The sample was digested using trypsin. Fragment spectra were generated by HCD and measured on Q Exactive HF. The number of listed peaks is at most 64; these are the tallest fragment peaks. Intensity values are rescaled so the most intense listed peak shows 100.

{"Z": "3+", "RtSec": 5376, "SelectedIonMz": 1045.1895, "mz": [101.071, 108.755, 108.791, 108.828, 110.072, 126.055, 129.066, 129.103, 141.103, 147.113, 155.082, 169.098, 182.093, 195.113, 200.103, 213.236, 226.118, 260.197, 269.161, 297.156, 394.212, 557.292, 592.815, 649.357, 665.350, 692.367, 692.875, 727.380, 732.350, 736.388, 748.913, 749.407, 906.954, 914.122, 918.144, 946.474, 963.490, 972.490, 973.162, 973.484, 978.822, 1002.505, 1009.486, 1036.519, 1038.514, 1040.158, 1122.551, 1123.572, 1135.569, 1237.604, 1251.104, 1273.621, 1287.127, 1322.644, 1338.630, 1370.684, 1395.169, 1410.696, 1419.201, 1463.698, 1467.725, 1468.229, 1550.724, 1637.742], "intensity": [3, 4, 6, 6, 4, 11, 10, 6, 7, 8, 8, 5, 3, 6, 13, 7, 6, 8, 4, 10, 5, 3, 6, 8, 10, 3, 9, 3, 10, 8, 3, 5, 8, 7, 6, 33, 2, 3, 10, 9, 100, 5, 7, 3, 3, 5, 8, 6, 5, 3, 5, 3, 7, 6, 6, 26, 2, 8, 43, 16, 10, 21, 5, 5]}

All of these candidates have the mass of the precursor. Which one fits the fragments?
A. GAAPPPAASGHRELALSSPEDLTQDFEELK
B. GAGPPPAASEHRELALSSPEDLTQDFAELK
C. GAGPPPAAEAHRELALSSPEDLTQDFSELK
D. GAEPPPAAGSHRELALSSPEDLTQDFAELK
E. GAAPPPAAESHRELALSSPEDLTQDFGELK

Candidate A. The counts of b and y ions that match are 19 for A, 4 for B, 3 for C, 4 for D and 10 for E.

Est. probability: 99%
Peak labels: 101.071: a2 | 110.072: immonium H | 129.066: b2 | 129.103: y1-H2O | 147.113: y1 | 182.093: b3-H2O | 200.103: b3 | 260.197: y2 | 269.161: a4 | 297.156: b4 | 394.212: b5 | 665.350: y5 | 692.367: b15^2 | 732.350: y12^2 | 748.913: b16^2 | 978.822: y27^3 | 1002.505: y28^3 | 1009.486: y8 | 1237.604: y10 | 1251.104: y22^2 | 1370.684: y25^2 | 1410.696: y26-NH3^2 | 1419.201: y26^2 | 1463.698: y12 | 1467.725: y27^2 | 1468.229: y27^2 13C | 1550.724: y13 | 1637.742: y14